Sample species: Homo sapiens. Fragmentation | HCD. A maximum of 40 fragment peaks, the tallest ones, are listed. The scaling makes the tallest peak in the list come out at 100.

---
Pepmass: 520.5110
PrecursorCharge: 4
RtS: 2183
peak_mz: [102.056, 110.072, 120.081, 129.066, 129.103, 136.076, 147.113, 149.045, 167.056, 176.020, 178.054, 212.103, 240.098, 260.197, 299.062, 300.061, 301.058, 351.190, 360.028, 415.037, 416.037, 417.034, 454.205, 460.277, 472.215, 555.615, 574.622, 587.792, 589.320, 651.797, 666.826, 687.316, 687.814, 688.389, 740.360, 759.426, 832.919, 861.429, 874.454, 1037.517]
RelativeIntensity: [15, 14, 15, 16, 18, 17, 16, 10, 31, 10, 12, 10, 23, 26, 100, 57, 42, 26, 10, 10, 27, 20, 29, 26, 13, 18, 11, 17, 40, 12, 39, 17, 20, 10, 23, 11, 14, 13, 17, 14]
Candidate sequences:
- N(+0.98)IDKKFSAHYDAVEAELK: 70%
- NIDKKFSAHYDAVEAELK with an M+1 precursor: 20%
The 1 Da shift has two readings: isotope or deamidation.
From protein: Protein FAM50A (FAM50A, Q14320); Residues: 44-61; Taxon: Homo sapiens
Assigned peaks, taking the likeliest candidate: 102.06 imm. E, 110.07 imm. H, 120.08 imm. F, 129.10 y1-H2O, 136.08 imm. Y, 147.11 y1, 260.20 y2, 460.28 y4, 587.79 y10^2+, 589.32 y5, 666.83 y12^2+, 688.39 y6, 740.36 y13^2+, 759.43 y7, 874.45 y8, 1037.52 y9